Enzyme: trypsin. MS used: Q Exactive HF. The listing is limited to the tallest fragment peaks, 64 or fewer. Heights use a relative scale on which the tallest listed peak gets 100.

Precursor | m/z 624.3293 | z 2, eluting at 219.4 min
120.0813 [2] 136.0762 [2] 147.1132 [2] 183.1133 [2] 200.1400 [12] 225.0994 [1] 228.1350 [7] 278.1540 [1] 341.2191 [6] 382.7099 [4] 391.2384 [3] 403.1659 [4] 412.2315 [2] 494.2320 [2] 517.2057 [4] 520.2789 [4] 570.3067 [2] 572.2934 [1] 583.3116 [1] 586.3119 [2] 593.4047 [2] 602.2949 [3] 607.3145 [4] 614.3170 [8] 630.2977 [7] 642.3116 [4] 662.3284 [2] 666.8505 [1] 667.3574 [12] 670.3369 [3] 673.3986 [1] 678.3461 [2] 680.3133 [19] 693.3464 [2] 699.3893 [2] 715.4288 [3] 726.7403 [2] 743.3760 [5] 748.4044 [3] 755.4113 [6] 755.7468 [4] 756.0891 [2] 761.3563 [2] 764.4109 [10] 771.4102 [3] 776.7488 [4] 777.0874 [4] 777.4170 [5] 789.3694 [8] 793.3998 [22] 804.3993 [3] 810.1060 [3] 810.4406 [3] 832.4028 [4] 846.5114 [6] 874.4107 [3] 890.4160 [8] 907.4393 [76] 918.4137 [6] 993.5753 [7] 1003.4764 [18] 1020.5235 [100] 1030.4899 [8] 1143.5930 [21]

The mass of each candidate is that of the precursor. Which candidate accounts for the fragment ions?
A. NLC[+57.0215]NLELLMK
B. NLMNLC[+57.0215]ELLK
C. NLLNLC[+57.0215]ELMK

C, sequence NLLNLC[+57.0215]ELMK.

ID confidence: secure
Annotated peaks:
- 147.1132: y1
- 200.1400: a2
- 228.1350: b2
- 278.1540: y2
- 341.2191: b3
- 391.2384: y3
- 403.1659: LC[+57.0215]E internal
- 517.2057: NLC[+57.0215]E internal
- 520.2789: y4
- 680.3133: y5
- 793.3998: y6
- 890.4160: y7-NH3
- 907.4393: y7
- 1020.5235: y8